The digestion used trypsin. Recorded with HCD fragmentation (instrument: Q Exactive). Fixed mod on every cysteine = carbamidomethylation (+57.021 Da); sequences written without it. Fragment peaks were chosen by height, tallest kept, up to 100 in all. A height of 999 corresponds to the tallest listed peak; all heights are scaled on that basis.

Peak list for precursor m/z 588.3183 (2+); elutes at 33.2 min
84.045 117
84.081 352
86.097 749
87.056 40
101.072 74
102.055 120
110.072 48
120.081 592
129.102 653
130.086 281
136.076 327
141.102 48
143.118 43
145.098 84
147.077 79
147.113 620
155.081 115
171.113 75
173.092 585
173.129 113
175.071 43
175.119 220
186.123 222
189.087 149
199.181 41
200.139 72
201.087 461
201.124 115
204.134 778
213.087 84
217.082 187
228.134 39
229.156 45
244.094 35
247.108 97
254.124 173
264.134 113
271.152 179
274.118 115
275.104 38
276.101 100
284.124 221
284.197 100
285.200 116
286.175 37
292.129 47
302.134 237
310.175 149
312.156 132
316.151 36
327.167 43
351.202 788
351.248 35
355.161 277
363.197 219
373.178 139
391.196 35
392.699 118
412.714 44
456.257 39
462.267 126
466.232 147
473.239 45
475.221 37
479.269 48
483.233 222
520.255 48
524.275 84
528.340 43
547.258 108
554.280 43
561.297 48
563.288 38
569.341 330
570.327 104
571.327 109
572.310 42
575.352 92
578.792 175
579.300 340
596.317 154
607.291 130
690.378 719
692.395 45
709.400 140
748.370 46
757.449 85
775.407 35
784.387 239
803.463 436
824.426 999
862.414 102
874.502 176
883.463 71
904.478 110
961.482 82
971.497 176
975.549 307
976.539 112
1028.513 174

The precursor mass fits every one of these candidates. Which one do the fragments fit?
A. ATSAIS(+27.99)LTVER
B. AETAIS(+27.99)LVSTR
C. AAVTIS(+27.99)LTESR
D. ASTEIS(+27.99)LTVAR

B - AETAIS(+27.99)LVSTR. Matched b and y ions: 2 for A, 10 for B, 2 for C and 1 for D.

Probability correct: 0.90
Fragment matches:
Imm-L/I	86.097
y6	690.378
a2	173.092
b2	201.087
y7	803.463
y9	975.549
b4-H2O	355.161
b3	302.134
b3-H2O	284.124
y1	175.119
y3	363.197
y8	874.502
y4	462.267
Imm-E	102.055
Imm-E-H2O	84.045
y5	575.352
y9-H2O²⁺	479.269
int. TAI	286.175